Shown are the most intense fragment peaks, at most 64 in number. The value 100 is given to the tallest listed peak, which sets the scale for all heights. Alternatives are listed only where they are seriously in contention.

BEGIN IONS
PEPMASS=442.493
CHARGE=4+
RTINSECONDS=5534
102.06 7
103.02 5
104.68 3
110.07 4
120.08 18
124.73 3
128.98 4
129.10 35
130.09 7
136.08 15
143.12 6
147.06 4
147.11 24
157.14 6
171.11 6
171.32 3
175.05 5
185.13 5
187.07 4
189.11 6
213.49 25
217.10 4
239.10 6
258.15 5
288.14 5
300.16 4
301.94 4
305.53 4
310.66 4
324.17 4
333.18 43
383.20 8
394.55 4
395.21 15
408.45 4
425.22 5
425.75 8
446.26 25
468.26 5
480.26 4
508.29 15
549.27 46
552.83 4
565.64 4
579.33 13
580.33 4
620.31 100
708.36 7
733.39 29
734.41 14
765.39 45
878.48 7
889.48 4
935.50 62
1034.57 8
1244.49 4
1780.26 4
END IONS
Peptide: VSHALAEGLGVIACIGEK
Posterior probability: 0.99
Molecular formula: C77H131N21O24S
Calculated monoisotopic mass: 1765.9397 Da
Share of listed intensity explained: 79%
Bonds covered: 14 of 17
Labelled peaks: y_6 = 620.31, b_10 = 935.50, y_5 = 549.27, b_8 = 765.39, y_3 = 333.18, y_1-H2O = 129.10, y_7 = 733.39, y_4 = 446.26, y_1 = 147.11, b_5 = 508.29, b_4 = 395.21, b_6 = 579.33, b_8^2 = 383.20, b_11 = 1034.57, immonium E = 102.06, y_1-NH3 = 130.09, b_7 = 708.36, b_9 = 878.48, internal AL-CO = 157.14, internal GL-CO = 143.12, internal GL = 171.11, internal CI-CO = 189.11, b_10^2 = 468.26, internal IAC = 288.14, y_2-H2O = 258.15, internal AL = 185.13, internal AC = 175.05, b_3 = 324.17, immonium H = 110.07, y_9 = 889.48, internal EG = 187.07, y_6^2 = 310.66, internal AC-CO = 147.06, internal CI = 217.10

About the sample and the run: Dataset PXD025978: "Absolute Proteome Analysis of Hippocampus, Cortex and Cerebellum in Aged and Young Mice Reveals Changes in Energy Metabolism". Origin (species): Mus musculus. Sample conditions: strain: C57BL/10J; extract: SDS lysate, MED FASP LysC and trypsin digest. Proteins were digested with trypsin. Recorded with HCD fragmentation (instrument: Q Exactive HF).